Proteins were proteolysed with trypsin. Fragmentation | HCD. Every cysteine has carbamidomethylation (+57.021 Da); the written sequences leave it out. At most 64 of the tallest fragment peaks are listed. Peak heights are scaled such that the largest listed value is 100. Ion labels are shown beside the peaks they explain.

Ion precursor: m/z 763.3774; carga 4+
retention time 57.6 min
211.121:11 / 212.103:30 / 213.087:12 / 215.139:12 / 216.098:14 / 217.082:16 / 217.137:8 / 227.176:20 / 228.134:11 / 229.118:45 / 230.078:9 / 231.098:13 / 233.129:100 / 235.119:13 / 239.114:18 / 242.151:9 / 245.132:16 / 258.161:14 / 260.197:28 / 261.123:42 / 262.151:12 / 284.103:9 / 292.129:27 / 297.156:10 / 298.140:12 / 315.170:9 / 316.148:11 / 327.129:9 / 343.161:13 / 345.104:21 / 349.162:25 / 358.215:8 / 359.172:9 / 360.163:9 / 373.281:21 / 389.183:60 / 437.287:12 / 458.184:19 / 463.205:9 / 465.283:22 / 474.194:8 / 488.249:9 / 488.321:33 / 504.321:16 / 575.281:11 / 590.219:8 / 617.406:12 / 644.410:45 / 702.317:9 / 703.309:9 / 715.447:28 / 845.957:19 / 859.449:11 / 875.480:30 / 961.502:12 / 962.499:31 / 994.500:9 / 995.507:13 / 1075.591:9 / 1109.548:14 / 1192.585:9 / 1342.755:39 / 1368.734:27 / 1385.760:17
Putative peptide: not identified
Observed mass: 3049.480 Da